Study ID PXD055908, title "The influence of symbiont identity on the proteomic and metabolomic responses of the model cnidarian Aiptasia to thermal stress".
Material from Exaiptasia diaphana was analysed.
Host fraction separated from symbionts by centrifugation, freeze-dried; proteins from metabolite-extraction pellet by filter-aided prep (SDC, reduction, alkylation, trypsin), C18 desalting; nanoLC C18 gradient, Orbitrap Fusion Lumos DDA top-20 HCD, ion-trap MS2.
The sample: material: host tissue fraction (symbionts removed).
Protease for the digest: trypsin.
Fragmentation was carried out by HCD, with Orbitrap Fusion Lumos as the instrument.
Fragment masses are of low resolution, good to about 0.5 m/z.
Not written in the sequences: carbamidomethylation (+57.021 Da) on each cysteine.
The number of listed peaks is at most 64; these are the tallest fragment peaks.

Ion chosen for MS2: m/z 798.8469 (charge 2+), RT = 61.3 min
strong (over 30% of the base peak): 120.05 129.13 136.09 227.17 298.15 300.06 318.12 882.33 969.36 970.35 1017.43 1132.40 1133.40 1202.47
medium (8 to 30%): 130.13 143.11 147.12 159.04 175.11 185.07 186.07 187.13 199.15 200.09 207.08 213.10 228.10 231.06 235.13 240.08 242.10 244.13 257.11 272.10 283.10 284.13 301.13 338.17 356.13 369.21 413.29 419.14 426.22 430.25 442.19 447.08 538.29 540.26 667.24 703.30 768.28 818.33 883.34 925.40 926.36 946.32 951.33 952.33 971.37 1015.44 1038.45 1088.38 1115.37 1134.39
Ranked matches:
* DDSFYSNTESLYR (secure, 99%)
Formula: C69H97N17O27
Monoisotopic mass: 1595.6740 Da
Backbone bonds with an ion: 10 of 12
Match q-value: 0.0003
Source protein: MACPF domain-containing protein (A0A913X0H0)
Protein positions: 98-110
Species: Exaiptasia diaphana
Neutral mass: 1595.679 Da
Order taken from the database: S10-L11
Matched peaks: y1 +R = 175.11; y2 +Y = 338.17; y4 +SL = 538.29; y5 +E = 667.24; y6 +T = 768.28; y7 +N = 882.33; y8 +S = 969.36; y9 +Y = 1132.40; b2 +DD = 231.06; b3 +S = 318.12; y8-H2O = 951.33; y8-NH3 = 952.33; y9-NH3 = 1115.37; b2-H2O = 213.10; b3-H2O = 300.06; b4-H2O = 447.08; immonium F = 120.05; immonium Y = 136.09; y7 isotope = 883.34; y8 isotope = 970.35; y9 isotope = 1133.40